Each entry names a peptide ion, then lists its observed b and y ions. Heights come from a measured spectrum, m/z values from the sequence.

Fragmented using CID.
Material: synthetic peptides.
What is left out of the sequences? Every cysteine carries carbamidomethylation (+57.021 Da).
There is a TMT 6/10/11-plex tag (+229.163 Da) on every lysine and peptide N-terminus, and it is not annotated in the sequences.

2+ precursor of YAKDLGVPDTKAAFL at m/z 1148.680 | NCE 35
393.2336 30 b1
464.2707 30 b2
497.7922 10 y7^2
546.3185 20 y8^2
603.3683 50 b7^2
624.3635 10 y10^2
651.8947 20 b8^2
680.9055 30 y11^2
709.4082 70 b9^2
738.4190 10 y12^2
759.9321 10 b10^2
778.5024 50 y5
821.5286 120 b3
879.5501 769 y6
917.0479 120 y13^2
936.5555 879 b4
938.5610 300 b11^2
952.5665 230 y14^2
974.0795 500 b12^2
994.5771 70 y7
1009.5981 749 b13^2
1049.6395 230 b5
1083.1323 729 b14^2
1091.6299 999 y8
1106.6610 340 b6
1190.6982 50 y9
1205.7294 749 b7
1247.7197 160 y10
1360.8037 430 y11
1417.8091 729 b9
1475.8307 70 y12
1518.8568 30 b10
1833.0886 30 y13
1904.1257 20 y14

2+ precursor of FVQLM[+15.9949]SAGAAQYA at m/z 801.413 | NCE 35
381.1768 250 y3
452.2140 250 y4
476.3070 250 b2
580.2725 375 y6
604.3656 375 b3
651.3097 125 y7
717.4497 250 b4
738.3417 375 y8
864.4851 749 b5
885.3771 125 y9
951.5171 250 b6
998.4612 125 y10
1022.5542 999 b7
1079.5757 250 b8
1126.5198 125 y11
1150.6128 749 b9
1221.6499 749 b10
1349.7085 125 b11

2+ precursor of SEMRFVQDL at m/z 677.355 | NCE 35
317.2022 10 b1
367.1968 30 b4^2
440.7310 10 b5^2
446.2448 80 b2
490.2653 20 b6^2
554.2946 150 b7^2
577.2853 20 b3
611.8080 999 b8^2
621.3243 240 y5
733.3864 10 b4
777.4254 30 y6
908.4658 80 y7
979.5233 10 b6
1037.5084 10 y8

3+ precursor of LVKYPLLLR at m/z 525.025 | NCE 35
175.1190 190 y1
288.2030 10 y2
343.2543 110 b1
400.2939 280 b3^2
401.2871 20 y3
442.3227 50 b2
481.8256 549 b4^2
514.3712 30 y4
530.3520 30 b5^2
566.3762 150 y7^2
586.8940 729 b6^2
611.4239 200 y5
615.9104 210 y8^2
643.4360 999 b7^2
699.9781 529 b8^2
774.4872 70 y6
962.6439 10 b4
1131.7451 10 y7